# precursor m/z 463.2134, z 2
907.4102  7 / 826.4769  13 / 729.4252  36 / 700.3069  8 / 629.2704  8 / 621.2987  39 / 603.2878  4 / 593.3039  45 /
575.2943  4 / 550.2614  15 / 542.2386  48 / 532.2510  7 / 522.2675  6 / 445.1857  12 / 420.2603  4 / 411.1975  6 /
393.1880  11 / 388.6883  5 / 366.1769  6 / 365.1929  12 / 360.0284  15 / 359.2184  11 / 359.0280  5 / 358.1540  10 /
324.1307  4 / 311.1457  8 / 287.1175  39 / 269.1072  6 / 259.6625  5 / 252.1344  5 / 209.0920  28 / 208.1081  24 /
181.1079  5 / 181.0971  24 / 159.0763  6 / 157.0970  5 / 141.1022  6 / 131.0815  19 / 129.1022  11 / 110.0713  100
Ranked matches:
1. QPASPSAHM | confident
Mods: none | Molecular formula: C38H60N12O13S | Calculated mass: 924.4124 Da | Intensity explained: 61% | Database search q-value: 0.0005 | Order not shown by the fragments: Q1-P2
Assigned peaks: 110.0713 [imm H], 542.2386 [y5], 621.2987 [b7-H2O], 287.1175 [y2], 209.0920 [b2-NH3], 208.1081 [b2-H2O], 131.0815 [internal-AS-CO], 550.2614 [b6-H2O], 445.1857 [y4], 393.1880 [internal-PSAH], 358.1540 [y3], 629.2704 [y6], 700.3069 [y7], 269.1072 [y2-H2O], 366.1769 [b4-H2O], 159.0763 [internal-AS], 388.6883 [b8^2+]

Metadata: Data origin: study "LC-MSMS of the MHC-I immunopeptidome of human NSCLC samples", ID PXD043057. The biological source of the sample is Homo sapiens. Recorded for this sample: material: lung tumor tissue; clinical group: non-small cell lung carcinoma; extract: MHC class I immunoprecipitation (W6/32), eluted peptides. These peptides were analyzed without prior protease digestion. The mass spectrometer was orbitrap.